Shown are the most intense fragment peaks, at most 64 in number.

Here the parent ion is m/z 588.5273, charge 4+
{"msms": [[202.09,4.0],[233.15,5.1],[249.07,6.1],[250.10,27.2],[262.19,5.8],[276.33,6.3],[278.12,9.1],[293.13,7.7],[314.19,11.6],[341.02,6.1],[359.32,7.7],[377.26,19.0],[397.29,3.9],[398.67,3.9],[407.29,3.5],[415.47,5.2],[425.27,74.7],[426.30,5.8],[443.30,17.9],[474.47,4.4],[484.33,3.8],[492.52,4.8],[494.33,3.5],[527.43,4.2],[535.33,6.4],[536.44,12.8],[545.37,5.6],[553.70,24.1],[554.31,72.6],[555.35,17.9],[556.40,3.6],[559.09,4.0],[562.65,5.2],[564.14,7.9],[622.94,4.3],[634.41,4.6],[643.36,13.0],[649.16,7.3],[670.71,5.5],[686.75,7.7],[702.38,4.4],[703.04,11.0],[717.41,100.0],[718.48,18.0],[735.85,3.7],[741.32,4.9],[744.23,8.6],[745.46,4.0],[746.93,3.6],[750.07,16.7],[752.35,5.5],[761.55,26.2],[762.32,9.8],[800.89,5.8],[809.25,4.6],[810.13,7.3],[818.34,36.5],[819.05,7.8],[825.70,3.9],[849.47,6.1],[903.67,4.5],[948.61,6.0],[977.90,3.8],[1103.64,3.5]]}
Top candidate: unassigned
Neutral mass: 2350.080 Da

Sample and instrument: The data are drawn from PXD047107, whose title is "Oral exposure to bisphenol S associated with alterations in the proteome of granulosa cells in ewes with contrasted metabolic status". The sample is from Ovis aries. Experimental condition: strain: Ile-de-France; material: granulosa cells from preovulatory follicles; fraction: gel band 2. Cleavage enzyme: trypsin. Instrument for these spectra: LTQ Orbitrap Velos. Fragment m/z values are accurate only to about 0.5.